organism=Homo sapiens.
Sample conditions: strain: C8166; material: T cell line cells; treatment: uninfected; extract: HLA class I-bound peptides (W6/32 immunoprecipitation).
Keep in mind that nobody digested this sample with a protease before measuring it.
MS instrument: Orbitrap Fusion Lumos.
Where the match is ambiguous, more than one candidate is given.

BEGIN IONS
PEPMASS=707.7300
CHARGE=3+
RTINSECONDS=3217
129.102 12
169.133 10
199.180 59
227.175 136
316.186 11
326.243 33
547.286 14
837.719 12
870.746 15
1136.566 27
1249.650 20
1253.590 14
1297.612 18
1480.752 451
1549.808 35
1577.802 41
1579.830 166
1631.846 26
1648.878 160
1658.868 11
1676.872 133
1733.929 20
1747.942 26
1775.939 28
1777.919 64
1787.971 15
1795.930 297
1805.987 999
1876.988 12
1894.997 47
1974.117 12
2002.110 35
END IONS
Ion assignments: {"b(17)": 1805.987, "y(17)": 1795.930, "b(2)": 227.175, "y(17)-H2O": 1777.919, "a(2)": 199.180, "y(18)": 1894.997, "b(19)": 2002.110, "b(3)": 326.243, "y(11)": 1136.566, "y(12)": 1249.650, "b(17)-H2O": 1787.971, "internal PGTYK": 547.286, "a(19)": 1974.117, "y(18)-H2O": 1876.988, "y(3)": 316.186}
Likeliest peptide: LLVPGTYKITASARGYNPVT
Confidence: 0.90
Also possible: none found
Mods: none
Elemental formula: C97H157N25O28
Calculated mass: 2120.1630 Da
Mass error: +2.4 ppm
Bond coverage: 6 of 19
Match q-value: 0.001
Order not fixed by the main ion series: P4-K8, T10-N17, P18-V19